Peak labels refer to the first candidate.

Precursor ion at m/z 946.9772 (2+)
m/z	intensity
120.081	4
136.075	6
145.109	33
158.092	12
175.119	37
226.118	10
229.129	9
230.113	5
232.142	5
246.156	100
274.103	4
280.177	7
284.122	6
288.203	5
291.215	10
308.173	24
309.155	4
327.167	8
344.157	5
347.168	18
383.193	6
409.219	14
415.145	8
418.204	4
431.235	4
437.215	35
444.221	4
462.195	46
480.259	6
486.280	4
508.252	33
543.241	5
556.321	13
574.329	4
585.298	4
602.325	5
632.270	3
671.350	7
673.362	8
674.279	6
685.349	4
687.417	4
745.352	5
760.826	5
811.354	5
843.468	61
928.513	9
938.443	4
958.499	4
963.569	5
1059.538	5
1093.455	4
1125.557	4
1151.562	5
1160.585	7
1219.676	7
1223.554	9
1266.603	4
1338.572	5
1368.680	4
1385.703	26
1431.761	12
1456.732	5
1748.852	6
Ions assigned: Imm-Y at 136.075 | cleaved tag at 145.109 | y(1)-NH3 at 158.092 | y(1) at 175.119 | internal PQ at 226.118 | y(2)-NH3 at 229.129 | internal QT at 230.113 | y(2) at 246.156 | internal TDG at 274.103 | a(1) at 280.177 | b(1) at 308.173 | internal PQT-H2O at 309.155 | internal PQT at 327.167 | y(3)-NH3 at 344.157 | a(2) at 409.219 | b(2) at 437.215 | a(3) at 480.259 | b(3) at 508.252 | internal PQTTD at 543.241 | y(6)-NH3 at 585.298 | y(6) at 602.325 | y(7) at 673.362 | y(9) at 843.468 | y(10) at 958.499 | y(11) at 1059.538 | y(12) at 1160.585 | y(14)-NH3 at 1368.680 | y(14) at 1385.703 | y(15) at 1456.732
Best match: (itraq4)-YEAPQTTDGLAGALDAR (99%)
Formula: C78[13C]3H129N22[15N]O29; Monoisotopic mass: 1891.9398 Da; Explained intensity: 66%; Backbone bonds with an ion: 11 of 16; Order not shown by the fragments: P4-Q5, G9-L10, G12-D15

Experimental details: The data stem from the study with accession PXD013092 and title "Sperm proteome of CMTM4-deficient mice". This sample is of Mus musculus origin. The sample: material: sperm; itraq mix: Cmtm4 knockout and wild type. Proteolytic enzyme: trypsin. Data acquired on Q Exactive.